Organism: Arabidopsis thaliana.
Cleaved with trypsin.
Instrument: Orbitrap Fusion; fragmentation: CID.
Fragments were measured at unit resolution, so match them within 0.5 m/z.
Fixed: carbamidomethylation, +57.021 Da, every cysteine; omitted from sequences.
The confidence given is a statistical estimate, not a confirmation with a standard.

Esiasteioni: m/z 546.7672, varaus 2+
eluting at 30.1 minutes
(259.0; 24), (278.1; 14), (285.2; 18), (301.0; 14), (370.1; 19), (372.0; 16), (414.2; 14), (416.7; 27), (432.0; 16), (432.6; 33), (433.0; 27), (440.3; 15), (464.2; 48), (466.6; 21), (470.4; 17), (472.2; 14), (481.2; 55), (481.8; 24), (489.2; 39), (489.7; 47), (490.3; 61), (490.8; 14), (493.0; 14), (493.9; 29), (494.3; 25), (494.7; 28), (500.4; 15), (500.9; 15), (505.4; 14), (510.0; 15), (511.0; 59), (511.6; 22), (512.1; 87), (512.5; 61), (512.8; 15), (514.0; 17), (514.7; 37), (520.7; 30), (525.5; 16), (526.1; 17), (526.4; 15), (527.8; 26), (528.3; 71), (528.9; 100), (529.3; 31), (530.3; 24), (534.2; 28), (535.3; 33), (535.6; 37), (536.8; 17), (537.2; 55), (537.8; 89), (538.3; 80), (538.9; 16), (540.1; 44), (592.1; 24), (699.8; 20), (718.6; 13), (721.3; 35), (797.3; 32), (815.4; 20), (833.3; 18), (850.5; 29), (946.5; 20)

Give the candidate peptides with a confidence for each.
[Acetyl]-AEEEKSVMK
Confidence in the match: 0.99
Runners-up: none in contention

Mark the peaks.
m/z 278.1: y_2
m/z 372.0: b_3
m/z 464.2: y_4
m/z 490.3: y_8++
m/z 537.8: precursor-H2O++
m/z 721.3: y_6
m/z 815.4: b_7
m/z 850.5: y_7
m/z 946.5: b_8

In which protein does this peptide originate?
(thale cress) hypothetical protein (At1g68300, A0A178W6R0), residues 2 to 10.